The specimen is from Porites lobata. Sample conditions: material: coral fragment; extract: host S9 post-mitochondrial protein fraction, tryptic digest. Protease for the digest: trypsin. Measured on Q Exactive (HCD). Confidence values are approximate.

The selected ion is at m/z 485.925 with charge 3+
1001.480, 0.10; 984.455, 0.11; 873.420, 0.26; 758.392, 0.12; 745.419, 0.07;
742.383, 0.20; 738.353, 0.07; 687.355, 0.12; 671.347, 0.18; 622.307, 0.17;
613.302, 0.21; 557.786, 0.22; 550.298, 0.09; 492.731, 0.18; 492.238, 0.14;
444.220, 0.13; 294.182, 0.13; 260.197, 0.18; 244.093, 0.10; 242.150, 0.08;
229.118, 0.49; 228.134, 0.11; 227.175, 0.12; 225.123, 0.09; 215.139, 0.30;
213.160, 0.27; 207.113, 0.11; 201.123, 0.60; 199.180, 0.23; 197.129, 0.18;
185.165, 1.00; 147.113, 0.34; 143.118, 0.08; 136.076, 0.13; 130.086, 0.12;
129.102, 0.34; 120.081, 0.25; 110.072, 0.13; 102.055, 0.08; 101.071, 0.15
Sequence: IVELQDAHQQFK
Confidence in the match: near certain
PTMs: none | Formula: C65H102N18O20 | Theoretical neutral mass: 1454.7518 Da | Intensity explained: 73% | Bond coverage: 9 of 11 | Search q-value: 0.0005 | Precursor neutral mass: 1454.753 Da | Order not shown by the fragments: I1-V2
Annotation: 101.071 [immonium Q], 102.055 [immonium E], 110.072 [immonium H], 120.081 [immonium F], 129.102 [y1-H2O+], 130.086 [y1-NH3+], 147.113 [y1+], 185.165 [a2+], 201.123 [internal VE-CO], 213.160 [b2+], 229.118 [internal VE], 242.150 [internal LQ], 244.093 [internal QD], 294.182 [y2+], 492.238 [y8-H2O++], 492.731 [y8-NH3++], 550.298 [y4+], 557.786 [y9++], 613.302 [y10-H2O++], 622.307 [y10++], 687.355 [y5+], 758.392 [y6+], 873.420 [y7+], 984.455 [y8-NH3+], 1001.480 [y8+]